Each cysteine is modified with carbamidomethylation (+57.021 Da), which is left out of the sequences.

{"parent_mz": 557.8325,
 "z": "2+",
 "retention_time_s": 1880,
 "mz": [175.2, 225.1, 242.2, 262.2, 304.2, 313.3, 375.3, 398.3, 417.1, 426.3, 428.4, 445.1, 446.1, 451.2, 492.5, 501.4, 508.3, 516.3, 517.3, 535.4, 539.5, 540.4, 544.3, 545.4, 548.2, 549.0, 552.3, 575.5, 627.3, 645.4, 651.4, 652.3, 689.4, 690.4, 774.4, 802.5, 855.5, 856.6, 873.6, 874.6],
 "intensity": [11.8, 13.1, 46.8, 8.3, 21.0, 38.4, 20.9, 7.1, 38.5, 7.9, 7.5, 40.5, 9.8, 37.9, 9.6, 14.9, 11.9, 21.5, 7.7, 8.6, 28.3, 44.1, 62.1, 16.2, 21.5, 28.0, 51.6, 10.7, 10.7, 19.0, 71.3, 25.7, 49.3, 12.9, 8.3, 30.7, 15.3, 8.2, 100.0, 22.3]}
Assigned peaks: 175.2: y1 +R; 262.2: y2 +S; 375.3: y3 +I; 575.5: y5 +SI; 689.4: y6 +N; 802.5: y7 +I; 873.6: y8 +A; 501.4: y9++ +Q; 242.2: b2 +LQ; 313.3: b3 +A; 426.3: b4 +I; 540.4: b5 +N; 627.3: b6 +S; 855.5: y8-H2O; 428.4: y8-H2O++; 492.5: y9-H2O++; 225.1: b2-NH3; 398.3: a4; 549.0: prec-H2O++; 690.4: y6 iso1; 856.6: y8-H2O iso1; 874.6: y8 iso1
Call: LQAINSIISR
Estimated probability: 99%
Chemical formula: C48H87N15O15 | Precursor error: -0.1 ppm | Matched intensity: 51% | Bond coverage: 9 of 9 | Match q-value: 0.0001 | Species: Trypanosoma brucei | Observed mass: 1113.650 Da

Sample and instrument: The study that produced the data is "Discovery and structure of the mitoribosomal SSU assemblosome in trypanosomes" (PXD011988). The sample under study is from Trypanosoma brucei brucei TREU927. Peptides were generated by digestion with trypsin. The mass spectrometer was LTQ Orbitrap Elite. Fragment masses are of low resolution, good to about 0.5 m/z.